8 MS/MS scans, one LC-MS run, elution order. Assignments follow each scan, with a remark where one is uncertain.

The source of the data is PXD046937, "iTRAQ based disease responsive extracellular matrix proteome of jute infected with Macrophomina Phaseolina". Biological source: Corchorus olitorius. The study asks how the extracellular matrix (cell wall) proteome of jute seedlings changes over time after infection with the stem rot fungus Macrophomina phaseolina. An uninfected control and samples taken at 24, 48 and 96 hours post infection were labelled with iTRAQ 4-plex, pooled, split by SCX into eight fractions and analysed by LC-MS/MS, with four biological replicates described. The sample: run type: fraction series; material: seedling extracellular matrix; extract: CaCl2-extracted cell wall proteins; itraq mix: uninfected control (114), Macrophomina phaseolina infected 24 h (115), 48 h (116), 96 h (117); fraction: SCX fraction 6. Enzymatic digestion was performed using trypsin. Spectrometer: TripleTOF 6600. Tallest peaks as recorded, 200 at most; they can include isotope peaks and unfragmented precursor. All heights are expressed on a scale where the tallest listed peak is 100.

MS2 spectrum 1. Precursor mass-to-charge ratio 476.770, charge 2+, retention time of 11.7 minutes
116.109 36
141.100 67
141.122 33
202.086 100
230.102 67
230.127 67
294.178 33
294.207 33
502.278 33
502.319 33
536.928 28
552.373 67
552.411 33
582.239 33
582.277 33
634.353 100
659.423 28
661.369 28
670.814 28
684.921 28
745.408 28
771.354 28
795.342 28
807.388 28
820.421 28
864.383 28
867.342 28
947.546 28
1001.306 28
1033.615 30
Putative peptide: not identified
Measured neutral mass: 951.525 Da

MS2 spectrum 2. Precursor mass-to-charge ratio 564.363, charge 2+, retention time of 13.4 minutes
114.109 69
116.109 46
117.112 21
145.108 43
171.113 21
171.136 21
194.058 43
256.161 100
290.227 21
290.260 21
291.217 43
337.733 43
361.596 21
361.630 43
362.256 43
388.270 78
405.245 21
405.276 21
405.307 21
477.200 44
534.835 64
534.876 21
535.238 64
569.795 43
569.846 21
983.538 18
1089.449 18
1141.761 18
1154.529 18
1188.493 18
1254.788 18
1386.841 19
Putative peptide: unknown
Measured neutral mass: 1126.711 Da

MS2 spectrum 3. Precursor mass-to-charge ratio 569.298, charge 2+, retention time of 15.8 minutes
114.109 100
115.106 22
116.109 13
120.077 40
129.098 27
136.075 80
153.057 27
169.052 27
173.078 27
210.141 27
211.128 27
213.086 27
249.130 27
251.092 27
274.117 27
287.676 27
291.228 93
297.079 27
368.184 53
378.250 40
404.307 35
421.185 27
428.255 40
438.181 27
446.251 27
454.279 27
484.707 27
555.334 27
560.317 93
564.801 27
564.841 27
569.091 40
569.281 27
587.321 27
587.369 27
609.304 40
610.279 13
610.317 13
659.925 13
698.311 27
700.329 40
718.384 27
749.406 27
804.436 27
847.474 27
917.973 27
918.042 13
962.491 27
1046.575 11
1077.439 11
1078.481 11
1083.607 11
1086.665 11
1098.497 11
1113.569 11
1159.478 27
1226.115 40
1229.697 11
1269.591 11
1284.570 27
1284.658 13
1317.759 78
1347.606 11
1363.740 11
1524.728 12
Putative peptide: unknown
Measured neutral mass: 1136.581 Da

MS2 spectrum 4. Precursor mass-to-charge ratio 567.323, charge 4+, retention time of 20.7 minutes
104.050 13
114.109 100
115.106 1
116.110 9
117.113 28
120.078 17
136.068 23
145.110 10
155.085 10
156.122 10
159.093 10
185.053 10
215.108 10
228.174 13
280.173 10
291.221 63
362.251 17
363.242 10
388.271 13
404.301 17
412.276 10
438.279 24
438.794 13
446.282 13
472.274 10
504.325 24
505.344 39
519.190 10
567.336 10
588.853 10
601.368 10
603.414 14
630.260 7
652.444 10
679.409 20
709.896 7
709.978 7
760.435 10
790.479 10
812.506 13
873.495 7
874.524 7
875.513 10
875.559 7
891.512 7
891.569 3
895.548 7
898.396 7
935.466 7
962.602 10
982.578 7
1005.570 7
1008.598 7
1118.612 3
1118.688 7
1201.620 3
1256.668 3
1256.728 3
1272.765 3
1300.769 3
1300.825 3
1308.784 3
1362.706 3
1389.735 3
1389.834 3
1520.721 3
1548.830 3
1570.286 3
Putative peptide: not identified
Measured neutral mass: 2265.263 Da

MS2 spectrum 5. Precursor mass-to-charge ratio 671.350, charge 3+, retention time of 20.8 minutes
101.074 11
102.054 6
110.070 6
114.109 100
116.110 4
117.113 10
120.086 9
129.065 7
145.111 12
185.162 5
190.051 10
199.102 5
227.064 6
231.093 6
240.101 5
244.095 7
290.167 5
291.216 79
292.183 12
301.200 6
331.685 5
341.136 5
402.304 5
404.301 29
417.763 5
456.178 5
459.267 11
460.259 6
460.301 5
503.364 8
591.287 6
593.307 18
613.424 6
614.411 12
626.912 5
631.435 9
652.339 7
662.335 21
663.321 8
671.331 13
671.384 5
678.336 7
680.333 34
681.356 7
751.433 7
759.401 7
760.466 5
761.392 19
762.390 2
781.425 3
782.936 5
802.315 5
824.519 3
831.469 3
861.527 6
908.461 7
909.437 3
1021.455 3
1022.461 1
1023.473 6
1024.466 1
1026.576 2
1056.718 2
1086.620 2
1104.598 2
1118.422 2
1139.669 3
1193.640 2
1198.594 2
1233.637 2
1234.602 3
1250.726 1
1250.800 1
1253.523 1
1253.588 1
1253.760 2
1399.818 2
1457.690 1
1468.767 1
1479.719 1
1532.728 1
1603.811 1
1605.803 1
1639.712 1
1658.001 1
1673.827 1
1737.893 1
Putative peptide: [iTRAQ4plex]-FVSDSVEDQTEQVLK[iTRAQ4plex]
Certainty: 99%
Cleavages seen: 12 of 14 | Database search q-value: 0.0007 | Species: Corchorus olitorius | Measured neutral mass: 2011.028 Da
Matched peaks: 101.074: imm(Q) | 102.054: imm(E) | 114.109: tag reporter | 116.110: tag reporter | 117.113: tag reporter | 145.111: intact tag | 244.095: DQ internal | 291.216: y1 | 292.183: b1 | 404.301: y2 | 460.259: b3-H2O | 503.364: y3 | 593.307: b4 | 613.424: y4-H2O | 614.411: y4-NH3 | 631.435: y4 | 652.339: a5 | 662.335: b5-H2O | 680.333: b5 | 759.401: y12-NH3²⁺ | 760.466: y5 | 761.392: b6-H2O | 762.390: b6-H2O M+1 | 861.527: y6 | 908.461: b7 | 1023.473: b8 | 1024.466: b8 M+1 | 1086.620: y8-H2O | 1104.598: y8 | 1233.637: y9 | 1234.602: b10-H2O | 1603.811: y13-H2O

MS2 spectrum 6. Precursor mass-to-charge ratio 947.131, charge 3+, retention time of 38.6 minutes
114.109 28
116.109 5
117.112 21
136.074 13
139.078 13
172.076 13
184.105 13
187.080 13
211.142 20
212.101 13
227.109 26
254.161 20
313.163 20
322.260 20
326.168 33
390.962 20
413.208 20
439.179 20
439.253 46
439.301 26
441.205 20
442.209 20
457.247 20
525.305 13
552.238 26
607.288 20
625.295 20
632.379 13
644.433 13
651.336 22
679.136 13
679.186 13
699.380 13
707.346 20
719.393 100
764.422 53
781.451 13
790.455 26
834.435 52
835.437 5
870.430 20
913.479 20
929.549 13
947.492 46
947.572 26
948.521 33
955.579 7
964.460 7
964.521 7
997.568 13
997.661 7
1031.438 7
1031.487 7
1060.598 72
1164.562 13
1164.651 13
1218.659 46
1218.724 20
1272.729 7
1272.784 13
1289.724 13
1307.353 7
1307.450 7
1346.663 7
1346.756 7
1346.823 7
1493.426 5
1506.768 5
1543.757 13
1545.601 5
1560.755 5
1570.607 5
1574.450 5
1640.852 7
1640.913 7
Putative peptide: no confident match
Measured neutral mass: 2838.371 Da

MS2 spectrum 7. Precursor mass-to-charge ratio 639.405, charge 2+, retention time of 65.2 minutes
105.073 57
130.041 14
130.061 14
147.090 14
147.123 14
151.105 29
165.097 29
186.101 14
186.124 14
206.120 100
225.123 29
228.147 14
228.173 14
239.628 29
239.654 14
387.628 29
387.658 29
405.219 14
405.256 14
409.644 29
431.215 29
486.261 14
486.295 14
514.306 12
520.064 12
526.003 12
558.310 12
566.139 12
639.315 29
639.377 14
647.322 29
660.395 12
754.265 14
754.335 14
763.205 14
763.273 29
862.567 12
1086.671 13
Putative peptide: no peptide assigned
Measured neutral mass: 1276.795 Da

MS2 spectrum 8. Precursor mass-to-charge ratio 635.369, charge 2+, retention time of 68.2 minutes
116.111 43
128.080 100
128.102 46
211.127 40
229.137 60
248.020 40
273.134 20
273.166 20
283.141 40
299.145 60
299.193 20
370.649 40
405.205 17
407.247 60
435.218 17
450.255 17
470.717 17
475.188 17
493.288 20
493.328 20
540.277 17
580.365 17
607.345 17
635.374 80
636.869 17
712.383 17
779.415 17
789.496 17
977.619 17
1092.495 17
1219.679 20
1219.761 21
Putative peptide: none found
Measured neutral mass: 1268.723 Da